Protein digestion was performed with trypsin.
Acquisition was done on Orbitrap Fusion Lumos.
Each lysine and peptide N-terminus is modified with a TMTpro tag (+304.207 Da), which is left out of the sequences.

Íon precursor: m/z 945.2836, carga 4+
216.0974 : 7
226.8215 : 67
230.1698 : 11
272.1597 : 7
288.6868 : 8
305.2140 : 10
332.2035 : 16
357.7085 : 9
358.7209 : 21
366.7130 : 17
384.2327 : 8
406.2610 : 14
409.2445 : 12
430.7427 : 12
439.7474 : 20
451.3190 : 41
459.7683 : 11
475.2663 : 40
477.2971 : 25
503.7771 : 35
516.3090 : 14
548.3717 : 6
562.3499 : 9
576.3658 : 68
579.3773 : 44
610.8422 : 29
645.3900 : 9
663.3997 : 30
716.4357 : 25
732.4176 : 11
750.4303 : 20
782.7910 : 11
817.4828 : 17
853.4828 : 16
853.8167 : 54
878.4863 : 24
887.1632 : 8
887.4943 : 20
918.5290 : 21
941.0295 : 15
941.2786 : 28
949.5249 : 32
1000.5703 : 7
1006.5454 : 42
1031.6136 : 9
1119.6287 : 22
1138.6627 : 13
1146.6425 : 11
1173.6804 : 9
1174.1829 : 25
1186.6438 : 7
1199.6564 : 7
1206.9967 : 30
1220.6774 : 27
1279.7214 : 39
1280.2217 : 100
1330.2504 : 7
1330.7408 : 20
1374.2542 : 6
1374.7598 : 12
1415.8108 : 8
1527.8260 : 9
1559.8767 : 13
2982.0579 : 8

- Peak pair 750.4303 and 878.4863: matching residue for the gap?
  Between the peaks lies a gap of 128.0560, matching glutamine (Q), for which the residue mass is 128.0586.

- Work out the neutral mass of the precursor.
  Using (m/z − 1.00728) × 4, the mass is 3777.105 Da.

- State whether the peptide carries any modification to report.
  No, none to report.

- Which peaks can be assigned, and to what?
  - 451.3190: y1
- 579.3773: y2
- 716.4357: y3
- 358.7209: y3^2+
- 817.4828: y4
- 409.2445: y4^2+
- 918.5290: y5
- 459.7683: y5^2+
- 1031.6136: y6
- 516.3090: y6^2+
- 1146.6425: y7
- 1173.6804: y16^2+
- 782.7910: y16^3+
- 1279.7214: y18^2+
- 853.4828: y18^3+
- 1330.2504: y19^2+
- 887.1632: y19^3+
- 406.2610: b1
- 477.2971: b2
- 576.3658: b3
- 663.3997: b4
- 750.4303: b5
- 878.4863: b6
- 949.5249: b7
- 1006.5454: b8
- 1119.6287: b9
- 1220.6774: b10
- 1374.2542: b22^2+
- 562.3499: y2-NH3
- 645.3900: b4-H2O
- 732.4176: b5-H2O
- 548.3717: a3
- 941.0295: parent-NH3^4+
- 216.0974: internal SQ
- 272.1597: internal GLT
- 305.2140: tag ion
- 887.4943: y19^3+ isotope
- 941.2786: parent-NH3^4+ isotope
- 1280.2217: y18^2+ isotope
- 1330.7408: y19^2+ isotope
- 1374.7598: b22^2+ isotope

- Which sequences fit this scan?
  TAVSSQAGLTPDAGNIKGEILDITTHQK (confident)

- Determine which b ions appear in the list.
  b1, b2, b3, b4, b5, b6, b7, b8, b9, b10 and b22.

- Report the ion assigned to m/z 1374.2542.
  The annotation at m/z 1374.2542 is b22^2+, which stands for the first 22 residues (TAVSSQAGLTPDAGNIKGEILD), charge 2+.

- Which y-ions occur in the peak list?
  y1, y2, y3, y4, y5, y6, y7, y16, y18 and y19.

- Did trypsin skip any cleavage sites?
  Total missed: 1 (after K17).